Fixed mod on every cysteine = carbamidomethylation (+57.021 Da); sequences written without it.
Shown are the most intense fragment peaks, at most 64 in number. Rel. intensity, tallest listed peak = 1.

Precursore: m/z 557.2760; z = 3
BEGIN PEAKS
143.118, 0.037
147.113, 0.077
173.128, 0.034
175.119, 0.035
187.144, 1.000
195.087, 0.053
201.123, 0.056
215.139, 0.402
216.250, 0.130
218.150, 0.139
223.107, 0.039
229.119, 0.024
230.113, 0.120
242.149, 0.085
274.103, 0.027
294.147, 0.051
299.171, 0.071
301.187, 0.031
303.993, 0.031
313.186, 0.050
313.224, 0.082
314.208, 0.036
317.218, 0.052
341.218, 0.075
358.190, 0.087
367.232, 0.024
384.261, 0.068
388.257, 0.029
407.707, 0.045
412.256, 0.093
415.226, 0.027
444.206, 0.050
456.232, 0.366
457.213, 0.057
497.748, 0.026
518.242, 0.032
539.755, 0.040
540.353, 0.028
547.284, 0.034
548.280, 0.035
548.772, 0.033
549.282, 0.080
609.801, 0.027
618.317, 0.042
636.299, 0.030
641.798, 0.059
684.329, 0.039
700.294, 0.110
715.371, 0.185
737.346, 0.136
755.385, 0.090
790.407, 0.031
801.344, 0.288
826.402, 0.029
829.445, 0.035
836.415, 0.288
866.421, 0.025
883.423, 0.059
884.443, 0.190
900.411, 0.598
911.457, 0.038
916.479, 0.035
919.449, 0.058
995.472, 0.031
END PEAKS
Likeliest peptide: APASGASAAAAEPAGSVER 90%
Mods: none
Matched intensity: 9%
Bonds covered: 6 of 18
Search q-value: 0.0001
From protein: E3 ubiquitin-protein ligase RNF213 (LOC509283, A0A3Q1LV49)
Location: 319-337
Species: Bos taurus
Identified fragments:
BEGIN PEAKS
143.118, 0.037 [n/a]
147.113, 0.077 [n/a]
173.128, 0.034 [n/a]
175.119, 0.035 [y1]
187.144, 1.000 [n/a]
195.087, 0.053 [n/a]
201.123, 0.056 [n/a]
215.139, 0.402 [n/a]
216.250, 0.130 [n/a]
218.150, 0.139 [n/a]
223.107, 0.039 [n/a]
229.119, 0.024 [n/a]
230.113, 0.120 [n/a]
242.149, 0.085 [n/a]
274.103, 0.027 [n/a]
294.147, 0.051 [n/a]
299.171, 0.071 [n/a]
301.187, 0.031 [n/a]
303.993, 0.031 [n/a]
313.186, 0.050 [n/a]
313.224, 0.082 [n/a]
314.208, 0.036 [n/a]
317.218, 0.052 [n/a]
341.218, 0.075 [n/a]
358.190, 0.087 [y7++]
367.232, 0.024 [n/a]
384.261, 0.068 [n/a]
388.257, 0.029 [n/a]
407.707, 0.045 [n/a]
412.256, 0.093 [n/a]
415.226, 0.027 [n/a]
444.206, 0.050 [n/a]
456.232, 0.366 [n/a]
457.213, 0.057 [n/a]
497.748, 0.026 [n/a]
518.242, 0.032 [n/a]
539.755, 0.040 [n/a]
540.353, 0.028 [n/a]
547.284, 0.034 [y5]
548.280, 0.035 [n/a]
548.772, 0.033 [n/a]
549.282, 0.080 [n/a]
609.801, 0.027 [n/a]
618.317, 0.042 [y6]
636.299, 0.030 [n/a]
641.798, 0.059 [n/a]
684.329, 0.039 [b9]
700.294, 0.110 [n/a]
715.371, 0.185 [y7]
737.346, 0.136 [b10-H2O]
755.385, 0.090 [n/a]
790.407, 0.031 [n/a]
801.344, 0.288 [n/a]
826.402, 0.029 [b11]
829.445, 0.035 [n/a]
836.415, 0.288 [n/a]
866.421, 0.025 [n/a]
883.423, 0.059 [n/a]
884.443, 0.190 [n/a]
900.411, 0.598 [n/a]
911.457, 0.038 [n/a]
916.479, 0.035 [n/a]
919.449, 0.058 [n/a]
995.472, 0.031 [n/a]
END PEAKS

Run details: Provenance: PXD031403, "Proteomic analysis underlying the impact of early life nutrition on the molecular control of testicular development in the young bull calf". Sample source (organism): Bos taurus. Sample details: material: testes parenchyma. Digestion enzyme: trypsin. Tandem mass spectra were obtained on Q Exactive by means of HCD fragmentation.